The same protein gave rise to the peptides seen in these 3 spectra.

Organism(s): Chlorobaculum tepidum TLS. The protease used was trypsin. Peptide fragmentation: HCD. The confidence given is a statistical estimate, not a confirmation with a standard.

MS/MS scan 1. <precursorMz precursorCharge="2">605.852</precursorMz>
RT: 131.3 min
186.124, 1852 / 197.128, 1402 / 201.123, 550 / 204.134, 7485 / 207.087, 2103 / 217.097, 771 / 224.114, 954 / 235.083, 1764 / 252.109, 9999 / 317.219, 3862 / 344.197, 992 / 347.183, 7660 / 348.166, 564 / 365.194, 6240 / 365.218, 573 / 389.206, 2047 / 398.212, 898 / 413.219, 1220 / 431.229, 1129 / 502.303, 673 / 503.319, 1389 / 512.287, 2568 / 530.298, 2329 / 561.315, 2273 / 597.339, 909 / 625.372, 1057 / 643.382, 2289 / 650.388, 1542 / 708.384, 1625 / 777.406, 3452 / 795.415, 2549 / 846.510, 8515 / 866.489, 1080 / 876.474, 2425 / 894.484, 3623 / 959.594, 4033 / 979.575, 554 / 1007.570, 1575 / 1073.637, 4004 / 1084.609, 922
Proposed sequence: HNLPVFSVIGK, probability 99%
Annotated peaks: 204.134: y2 | 317.219: y3 | 503.319: y5 | 650.388: y6 | 846.510: y8 | 959.594: y9 | 1073.637: y10 | 252.109: b2 | 365.194: b3 | 561.315: b5 | 708.384: b6 | 795.415: b7 | 398.212: b7^2 | 894.484: b8 | 1007.570: b9 | 186.124: y2-18 | 235.083: b2-17 | 347.183: b3-18 | 348.166: b3-17 | 777.406: b7-18 | 389.206: b7-18^2 | 876.474: b8-18 | 224.114: a2 | 866.489: a8 | 979.575: a9 | 597.339: precursor-17^2 | 197.128: internal-PV | 344.197: internal-PVF | 431.229: internal-PVFS | 530.298: internal-PVFSV | 643.382: internal-PVFSVI

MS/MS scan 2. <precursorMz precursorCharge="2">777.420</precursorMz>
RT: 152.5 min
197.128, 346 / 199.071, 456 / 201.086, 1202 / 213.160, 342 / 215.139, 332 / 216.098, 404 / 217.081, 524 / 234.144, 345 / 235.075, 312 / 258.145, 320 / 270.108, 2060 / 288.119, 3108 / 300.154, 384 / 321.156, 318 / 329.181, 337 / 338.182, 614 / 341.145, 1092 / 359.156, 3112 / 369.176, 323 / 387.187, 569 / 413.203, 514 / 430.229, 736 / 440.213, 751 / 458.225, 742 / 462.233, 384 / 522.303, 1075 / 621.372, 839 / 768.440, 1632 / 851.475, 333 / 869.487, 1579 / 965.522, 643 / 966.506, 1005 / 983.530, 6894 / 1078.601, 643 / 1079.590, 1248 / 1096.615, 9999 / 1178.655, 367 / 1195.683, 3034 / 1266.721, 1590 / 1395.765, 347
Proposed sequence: ASEAVINTFVALYR, probability 99%
Annotated peaks: 338.182: y2 | 522.303: y4 | 621.372: y5 | 768.440: y6 | 869.487: y7 | 983.530: y8 | 1096.615: y9 | 1195.683: y10 | 1266.721: y11 | 1395.765: y12 | 288.119: b3 | 359.156: b4 | 458.225: b5 | 321.156: y2-17 | 851.475: y7-18 | 965.522: y8-18 | 966.506: y8-17 | 1078.601: y9-18 | 1079.590: y9-17 | 1178.655: y10-17 | 270.108: b3-18 | 341.145: b4-18 | 440.213: b5-18 | 430.229: a5 | 199.071: internal-SE-18 | 201.086: internal-EA | 213.160: internal-VI | 216.098: internal-NT | 217.081: internal-SE | 300.154: internal-EAV | 329.181: internal-INT | 387.187: internal-SEAV | 462.233: internal-NTFV

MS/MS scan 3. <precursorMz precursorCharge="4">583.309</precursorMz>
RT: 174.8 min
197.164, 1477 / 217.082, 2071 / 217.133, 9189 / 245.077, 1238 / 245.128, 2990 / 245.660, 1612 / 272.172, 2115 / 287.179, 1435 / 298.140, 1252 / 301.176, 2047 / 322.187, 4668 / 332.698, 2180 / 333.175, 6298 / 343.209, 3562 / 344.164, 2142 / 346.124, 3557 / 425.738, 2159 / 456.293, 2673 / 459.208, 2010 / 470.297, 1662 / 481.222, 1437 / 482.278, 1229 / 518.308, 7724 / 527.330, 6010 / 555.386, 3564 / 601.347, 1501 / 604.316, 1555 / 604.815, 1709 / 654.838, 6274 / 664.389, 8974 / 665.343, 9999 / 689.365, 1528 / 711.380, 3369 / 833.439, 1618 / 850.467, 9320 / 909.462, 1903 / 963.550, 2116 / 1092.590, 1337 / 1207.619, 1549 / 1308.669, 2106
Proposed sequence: ALHPVM[Oxidation]PFITDEIWHAIAPR, probability 99%
Annotated peaks: 272.172: y2 | 343.209: y3 | 456.293: y4 | 527.330: y5 | 664.389: y6 | 332.698: y6^2 | 850.467: y7 | 425.738: y7^2 | 963.550: y8 | 482.278: y8^2 | 1092.590: y9 | 1207.619: y10 | 604.316: y10^2 | 1308.669: y11 | 654.838: y11^2 | 711.380: y12^2 | 833.439: y14^2 | 322.187: b3 | 518.308: b5 | 665.343: b6 | 333.175: b6^2 | 909.462: b8 | 601.347: b6-64 | 217.082: internal-TD | 217.133: internal-PF-28 | 245.077: internal-DE | 245.128: internal-PF | 344.164: internal-PVM[Oxidation] | 346.124: internal-TDE | 459.208: internal-ITDE | 481.222: internal-HPVM[Oxidation] | 604.815: y10^2 isotope

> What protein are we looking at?
Valine--tRNA ligase (valS, Q8KC74).

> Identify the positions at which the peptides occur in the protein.
ASEAVINTFVALYR (161-174), HNLPVFSVIGK (300-310), ALHPVMPFITDEIWHAIAPR (705-724).

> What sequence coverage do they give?
45 out of 901 residues (5%).